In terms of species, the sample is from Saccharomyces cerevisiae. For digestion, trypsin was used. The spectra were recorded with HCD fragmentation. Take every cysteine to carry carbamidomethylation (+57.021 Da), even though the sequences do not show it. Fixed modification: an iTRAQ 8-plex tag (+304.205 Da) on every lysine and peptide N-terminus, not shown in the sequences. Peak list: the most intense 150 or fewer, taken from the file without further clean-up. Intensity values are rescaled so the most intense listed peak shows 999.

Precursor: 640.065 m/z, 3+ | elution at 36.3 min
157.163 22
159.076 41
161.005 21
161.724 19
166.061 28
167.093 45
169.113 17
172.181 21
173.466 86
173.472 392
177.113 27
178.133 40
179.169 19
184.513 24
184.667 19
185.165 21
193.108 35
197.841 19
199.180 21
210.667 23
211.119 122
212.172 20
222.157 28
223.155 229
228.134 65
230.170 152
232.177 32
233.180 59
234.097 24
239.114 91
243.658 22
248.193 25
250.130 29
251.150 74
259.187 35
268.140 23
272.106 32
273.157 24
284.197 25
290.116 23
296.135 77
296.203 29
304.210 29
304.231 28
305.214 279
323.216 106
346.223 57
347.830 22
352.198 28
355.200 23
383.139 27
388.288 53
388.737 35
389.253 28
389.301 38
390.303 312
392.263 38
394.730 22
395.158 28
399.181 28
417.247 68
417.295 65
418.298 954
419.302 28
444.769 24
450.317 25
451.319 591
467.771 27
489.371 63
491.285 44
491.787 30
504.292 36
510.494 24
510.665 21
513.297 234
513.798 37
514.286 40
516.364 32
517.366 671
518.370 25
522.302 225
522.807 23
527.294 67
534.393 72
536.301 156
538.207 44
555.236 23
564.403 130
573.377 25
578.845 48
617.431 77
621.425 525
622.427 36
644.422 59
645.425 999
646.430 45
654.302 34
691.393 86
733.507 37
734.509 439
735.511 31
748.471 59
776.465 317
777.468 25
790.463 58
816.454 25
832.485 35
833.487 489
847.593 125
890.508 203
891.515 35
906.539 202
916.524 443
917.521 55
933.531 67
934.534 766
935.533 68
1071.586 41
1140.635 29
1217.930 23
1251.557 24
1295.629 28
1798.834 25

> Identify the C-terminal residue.
Lysine (K).

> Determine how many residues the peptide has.
12 amino acid residues.

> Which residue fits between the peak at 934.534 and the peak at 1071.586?
Gap 137.052: histidine (H), residue mass 137.059.

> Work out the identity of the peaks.
internal-GT = 159.076 | internal-TH-CO = 211.119 | internal-HI-CO = 223.155 | internal-VQ = 228.134 | internal-TH = 239.114 | internal-HI = 251.150 | internal-MGT-H2O = 272.106 | internal-ILG = 284.197 | internal-MGT = 290.116 | internal-GTH = 296.135 | tag ion = 305.214 | internal-THI = 352.198 | a1 = 390.303 | b1 = 418.298 | b1 iso1 = 419.302 | y1 = 451.319 | a2 = 489.371 | b2 = 517.366 | b2 iso1 = 518.370 | b7-H2O(2+) = 527.294 | b7(2+) = 536.301 | y2 = 564.403 | a3 = 617.431 | y3 = 621.425 | y3 iso1 = 622.427 | b3 = 645.425 | b3 iso1 = 646.430 | y4 = 734.509 | y4 iso1 = 735.511 | a4 = 748.471 | b4 = 776.465 | b4 iso1 = 777.468 | b5-NH3 = 816.454 | b5 = 833.487 | y5 = 847.593 | a6 = 906.539 | b6-H2O = 916.524 | b6-H2O iso1 = 917.521 | b6 = 934.534 | b6 iso1 = 935.533 | b7 = 1071.586

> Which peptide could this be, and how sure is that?
1. IVQMGTHILGIK, almost certain, 99%

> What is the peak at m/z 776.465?
For m/z 776.465, the assignment is b4: the first 4 residues (IVQM), charge 1+.